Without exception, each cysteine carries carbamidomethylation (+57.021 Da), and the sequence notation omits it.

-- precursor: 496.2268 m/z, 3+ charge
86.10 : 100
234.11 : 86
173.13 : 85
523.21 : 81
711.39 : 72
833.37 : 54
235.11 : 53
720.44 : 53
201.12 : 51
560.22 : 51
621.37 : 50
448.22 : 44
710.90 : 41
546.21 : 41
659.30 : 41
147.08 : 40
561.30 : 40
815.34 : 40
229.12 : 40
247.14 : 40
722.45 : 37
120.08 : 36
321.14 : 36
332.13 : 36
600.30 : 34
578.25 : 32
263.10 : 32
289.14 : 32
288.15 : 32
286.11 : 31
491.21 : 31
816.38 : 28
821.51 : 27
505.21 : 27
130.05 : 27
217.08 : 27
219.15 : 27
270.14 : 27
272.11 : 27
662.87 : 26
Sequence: IDFDSVSSIMASSQ (confidence 0.99)
Modifications: none
Formula: C62H99N15O25S
Precursor error: -4.8 ppm
Taxon: Homo sapiens
Neutral mass: 1485.659 Da
Labelled peaks:
ion	m/z
y1+	147.08
y2+	234.11
y3+	321.14
y5+	523.21
b2+	229.12
b4+	491.21
b5+	578.25
y1-NH3+	130.05
y2-NH3+	217.08
y5-H2O+	505.21
b5-H2O+	560.22
b6-H2O+	659.30
b8-H2O+	833.37
a2+	201.12
internal DF	263.10
internal SSI-H2O	270.14
internal SSI	288.15
immonium L/I	86.10
immonium F	120.08

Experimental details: Species sampled: Homo sapiens. Experimental condition: material: induced pluripotent stem cells; strain: 32R1-P32. Enzyme used for proteolysis: trypsin. Instrument | TripleTOF 5600.